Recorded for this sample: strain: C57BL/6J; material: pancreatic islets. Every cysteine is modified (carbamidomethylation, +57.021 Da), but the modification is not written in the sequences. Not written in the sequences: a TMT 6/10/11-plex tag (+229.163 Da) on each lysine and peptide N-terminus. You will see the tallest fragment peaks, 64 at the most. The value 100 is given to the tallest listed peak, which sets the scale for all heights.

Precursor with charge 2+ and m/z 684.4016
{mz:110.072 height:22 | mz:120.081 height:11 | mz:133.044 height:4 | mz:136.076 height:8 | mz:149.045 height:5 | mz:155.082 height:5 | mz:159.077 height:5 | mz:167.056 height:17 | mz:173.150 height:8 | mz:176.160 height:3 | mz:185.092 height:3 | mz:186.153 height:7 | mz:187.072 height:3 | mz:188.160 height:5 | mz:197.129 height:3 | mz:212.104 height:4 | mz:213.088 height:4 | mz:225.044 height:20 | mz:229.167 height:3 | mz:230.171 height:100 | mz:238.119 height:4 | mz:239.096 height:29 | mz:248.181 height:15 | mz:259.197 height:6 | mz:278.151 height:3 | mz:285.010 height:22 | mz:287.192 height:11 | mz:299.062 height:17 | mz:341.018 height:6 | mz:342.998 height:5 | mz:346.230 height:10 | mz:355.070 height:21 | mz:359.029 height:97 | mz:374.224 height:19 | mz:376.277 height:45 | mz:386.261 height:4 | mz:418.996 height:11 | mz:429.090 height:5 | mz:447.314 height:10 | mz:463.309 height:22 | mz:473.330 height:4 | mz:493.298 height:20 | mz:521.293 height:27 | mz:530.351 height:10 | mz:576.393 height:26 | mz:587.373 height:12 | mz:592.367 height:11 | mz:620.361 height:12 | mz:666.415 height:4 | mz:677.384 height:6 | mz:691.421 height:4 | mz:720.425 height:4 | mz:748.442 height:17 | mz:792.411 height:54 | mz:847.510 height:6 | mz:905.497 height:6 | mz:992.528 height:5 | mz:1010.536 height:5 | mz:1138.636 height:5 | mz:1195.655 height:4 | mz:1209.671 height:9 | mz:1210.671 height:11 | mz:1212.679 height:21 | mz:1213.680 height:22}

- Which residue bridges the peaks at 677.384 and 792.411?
  Gap: 115.027 | Match: asparagine (N) with deamidation | Residue mass: 115.027

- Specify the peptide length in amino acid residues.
  A total of 9 residues.

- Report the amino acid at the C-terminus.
  Lysine (K)

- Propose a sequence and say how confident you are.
  1) GSFVGN[Deamidated]ISK - very high, 99%

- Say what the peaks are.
  376.277 is y1 | 463.309 is y2 | 576.393 is y3 | 691.421 is y4 | 748.442 is y5 | 847.510 is y6 | 287.192 is b1 | 374.224 is b2 | 521.293 is b3 | 620.361 is b4 | 677.384 is b5 | 792.411 is b6 | 905.497 is b7 | 992.528 is b8 | 259.197 is a1 | 346.230 is a2 | 493.298 is a3 | 592.367 is a4 | 120.081 is imm. F | 230.171 is whole tag